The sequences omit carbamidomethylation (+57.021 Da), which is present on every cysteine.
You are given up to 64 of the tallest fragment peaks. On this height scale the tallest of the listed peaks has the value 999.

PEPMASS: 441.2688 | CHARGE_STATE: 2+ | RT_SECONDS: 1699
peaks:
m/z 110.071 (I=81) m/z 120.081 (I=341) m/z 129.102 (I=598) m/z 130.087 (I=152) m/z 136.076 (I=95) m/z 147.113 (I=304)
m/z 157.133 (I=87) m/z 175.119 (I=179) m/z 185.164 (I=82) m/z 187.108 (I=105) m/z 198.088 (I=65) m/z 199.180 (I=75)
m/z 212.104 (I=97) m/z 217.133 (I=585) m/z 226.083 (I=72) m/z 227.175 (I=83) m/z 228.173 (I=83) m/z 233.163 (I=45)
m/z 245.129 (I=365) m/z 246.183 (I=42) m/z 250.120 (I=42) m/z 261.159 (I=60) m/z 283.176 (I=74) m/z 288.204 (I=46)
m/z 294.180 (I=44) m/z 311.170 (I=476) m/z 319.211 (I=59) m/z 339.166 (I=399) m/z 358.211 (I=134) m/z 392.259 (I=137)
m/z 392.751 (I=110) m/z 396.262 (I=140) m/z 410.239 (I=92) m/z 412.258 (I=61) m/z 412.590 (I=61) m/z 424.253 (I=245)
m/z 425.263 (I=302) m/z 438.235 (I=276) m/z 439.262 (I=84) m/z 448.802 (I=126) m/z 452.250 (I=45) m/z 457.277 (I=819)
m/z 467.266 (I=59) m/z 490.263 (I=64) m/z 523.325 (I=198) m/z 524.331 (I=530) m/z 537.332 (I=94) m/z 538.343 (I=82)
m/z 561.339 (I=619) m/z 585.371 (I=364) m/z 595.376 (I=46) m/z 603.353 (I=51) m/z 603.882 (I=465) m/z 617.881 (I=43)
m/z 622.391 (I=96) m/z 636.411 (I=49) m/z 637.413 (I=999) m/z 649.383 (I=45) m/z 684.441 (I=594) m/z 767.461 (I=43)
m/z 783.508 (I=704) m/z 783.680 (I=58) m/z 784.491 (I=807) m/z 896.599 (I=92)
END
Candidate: PFLVHLR, fairly confident, 90%
Elemental formula: C43H68N12O8
Calculated monoisotopic mass: 880.5283 Da
Matched intensity: 40%
Order not shown by the fragments: none
Fragment annotation: imm H = 110.071 | imm F = 120.081 | y1 = 175.119 | a2 = 217.133 | FL-CO internal = 233.163 | b2 = 245.129 | FL internal = 261.159 | y2 = 288.204 | y5++ = 319.211 | b3 = 358.211 | y3 = 425.263 | b4 = 457.277 | y4 = 524.331 | y5 = 637.413 | y6-NH3 = 767.461 | y6 = 784.491

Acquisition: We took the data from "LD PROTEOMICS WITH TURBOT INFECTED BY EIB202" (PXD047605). Organism of origin: Scophthalmus maximus. The sample: material: liver lipid droplets; time: 48 hours post-injection; treatment: PBS injection (control). Digestion: trypsin. Spectra were recorded on Q Exactive HF using HCD fragmentation.